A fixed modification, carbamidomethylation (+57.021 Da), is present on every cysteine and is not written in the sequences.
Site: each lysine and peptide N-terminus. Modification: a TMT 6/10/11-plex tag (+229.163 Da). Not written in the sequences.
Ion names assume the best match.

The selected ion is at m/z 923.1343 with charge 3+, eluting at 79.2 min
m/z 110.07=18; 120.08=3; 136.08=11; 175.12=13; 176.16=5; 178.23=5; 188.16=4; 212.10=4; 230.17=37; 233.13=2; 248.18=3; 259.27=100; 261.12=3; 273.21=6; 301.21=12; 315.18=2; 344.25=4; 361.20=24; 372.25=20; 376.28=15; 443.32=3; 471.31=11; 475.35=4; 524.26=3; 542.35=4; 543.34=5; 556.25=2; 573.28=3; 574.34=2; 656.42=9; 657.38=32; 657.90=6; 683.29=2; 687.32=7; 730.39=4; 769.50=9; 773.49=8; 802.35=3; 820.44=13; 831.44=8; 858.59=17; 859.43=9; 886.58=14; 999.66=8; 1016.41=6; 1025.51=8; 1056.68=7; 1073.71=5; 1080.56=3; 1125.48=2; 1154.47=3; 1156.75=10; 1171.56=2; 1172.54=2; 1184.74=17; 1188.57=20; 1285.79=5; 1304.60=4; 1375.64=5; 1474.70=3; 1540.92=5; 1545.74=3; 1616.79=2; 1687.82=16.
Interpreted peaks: y1 175.12; y2 361.20; y4 573.28; y5 687.32; y6 802.35; b3 773.49; b4 886.58; b5 999.66; b6 1056.68; b7 1184.74; b10 1540.92; y4-NH3 556.25; a4 858.59; a7 1156.75; imm. Y 136.08; cleaved tag 230.17
Peptide: EKGIIGQEINM(ox)YDDNPDWR [confident]
Calculated monoisotopic mass: 2766.3689 Da
Matched intensity: 30%
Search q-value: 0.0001
Source protein: Uncharacterized zinc protease YmfH (ymfH, O31766)
Location: 136-154
Probable second peptide in the scan: AAVADYPYLSNFER (2+, m/z 922.97): b2 372.25; b3 471.31; b4 542.35; b5 657.38; b6 820.44; y8 1025.51; b8 1080.56; y9 1188.57

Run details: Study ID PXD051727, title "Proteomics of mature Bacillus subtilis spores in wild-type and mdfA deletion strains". Taxon: Bacillus subtilis PY79. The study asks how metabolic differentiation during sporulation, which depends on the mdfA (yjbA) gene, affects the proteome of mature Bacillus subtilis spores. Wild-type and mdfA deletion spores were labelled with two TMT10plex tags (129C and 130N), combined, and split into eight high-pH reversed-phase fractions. The digestion used trypsin. Note that the instrument was Orbitrap Fusion.